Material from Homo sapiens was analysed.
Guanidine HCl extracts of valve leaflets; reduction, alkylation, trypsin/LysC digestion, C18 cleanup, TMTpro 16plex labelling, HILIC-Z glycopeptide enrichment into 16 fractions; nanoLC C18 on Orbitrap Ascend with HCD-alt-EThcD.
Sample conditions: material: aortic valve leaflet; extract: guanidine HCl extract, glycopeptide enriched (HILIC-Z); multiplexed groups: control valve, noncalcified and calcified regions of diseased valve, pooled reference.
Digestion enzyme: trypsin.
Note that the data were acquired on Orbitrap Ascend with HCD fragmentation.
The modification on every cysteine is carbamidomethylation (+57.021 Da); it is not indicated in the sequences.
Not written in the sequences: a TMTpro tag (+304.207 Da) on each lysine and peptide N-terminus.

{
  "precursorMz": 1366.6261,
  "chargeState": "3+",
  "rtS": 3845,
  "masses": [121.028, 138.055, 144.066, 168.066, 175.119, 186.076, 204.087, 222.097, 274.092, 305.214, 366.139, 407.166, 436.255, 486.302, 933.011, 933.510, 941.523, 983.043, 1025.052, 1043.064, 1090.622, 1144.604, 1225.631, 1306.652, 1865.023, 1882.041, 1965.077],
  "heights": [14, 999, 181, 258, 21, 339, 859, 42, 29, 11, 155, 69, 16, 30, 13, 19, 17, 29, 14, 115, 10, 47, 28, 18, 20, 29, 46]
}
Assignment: MIENGSLSFLPTLR with an N-glycan of about 2216 Da, composition not settled
Chance of being right: 0.90
Neutral mass: 4096.856 Da
Matched peaks: y1 (175.119), y4 (486.302), y10 (1090.622), b1 (436.255), HexNAc fragment (138.055), HexNAc fragment (144.066), HexNAc-2H2O (168.066), HexNAc-H2O (186.076), HexNAc (204.087), HexHexNAc (366.139), Y0++ (941.523), Y1++ (1043.064), Y2++ (1144.604), Y3++ (1225.631), Y4++ (1306.652), Y0 (1882.041), tag ion (305.214)